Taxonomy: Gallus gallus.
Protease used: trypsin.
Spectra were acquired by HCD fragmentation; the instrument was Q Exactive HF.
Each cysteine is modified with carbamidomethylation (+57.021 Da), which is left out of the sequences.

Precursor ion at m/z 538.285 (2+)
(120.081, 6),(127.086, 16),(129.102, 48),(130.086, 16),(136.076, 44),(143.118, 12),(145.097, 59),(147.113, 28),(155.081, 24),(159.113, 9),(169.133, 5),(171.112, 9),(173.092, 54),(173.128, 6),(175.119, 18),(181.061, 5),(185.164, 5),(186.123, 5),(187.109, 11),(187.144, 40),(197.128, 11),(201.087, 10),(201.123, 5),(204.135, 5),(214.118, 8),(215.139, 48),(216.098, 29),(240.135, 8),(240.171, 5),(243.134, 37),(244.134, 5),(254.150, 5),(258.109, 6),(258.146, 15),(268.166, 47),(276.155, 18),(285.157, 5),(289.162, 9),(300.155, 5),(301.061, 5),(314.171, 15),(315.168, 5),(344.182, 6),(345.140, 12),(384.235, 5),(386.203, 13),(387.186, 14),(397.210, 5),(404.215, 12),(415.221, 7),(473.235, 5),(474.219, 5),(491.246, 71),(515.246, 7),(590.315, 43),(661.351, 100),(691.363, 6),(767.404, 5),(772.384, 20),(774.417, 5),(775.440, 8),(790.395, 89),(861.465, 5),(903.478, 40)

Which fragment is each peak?
y1+ +K 147.113, y2+ +E 276.155, y3+ +Q 404.215, y4+ +S 491.246, y5+ +V 590.315, y6+ +A 661.351, y7+ +E 790.395, y8+ +L 903.478, b2+ +AT 173.092, b4+ +LE 415.221, y1-H2O+ 129.102, y1-NH3+ 130.086, y2-H2O+ 258.146, y3-H2O+ 386.203, y3-NH3+ 387.186, y4-H2O+ 473.235, y4-NH3+ 474.219, y7-H2O+ 772.384, b2-H2O+ 155.081, b3-H2O+ 268.166, b4-H2O+ 397.210, a2+ 145.097, internal AV-CO 143.118, internal VS-CO 159.113, internal AV 171.112, internal VS 187.109, internal TL-CO 187.144, internal TL-H2O 197.128, internal EA 201.087, internal TL 215.139, internal SQ 216.098, internal LE 243.134, internal QE 258.109, internal EAV 300.155, internal LEA 314.171, internal VSQ 315.168, internal TLE 344.182, internal SQE 345.140

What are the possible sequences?
ATLEAVSQEK - confident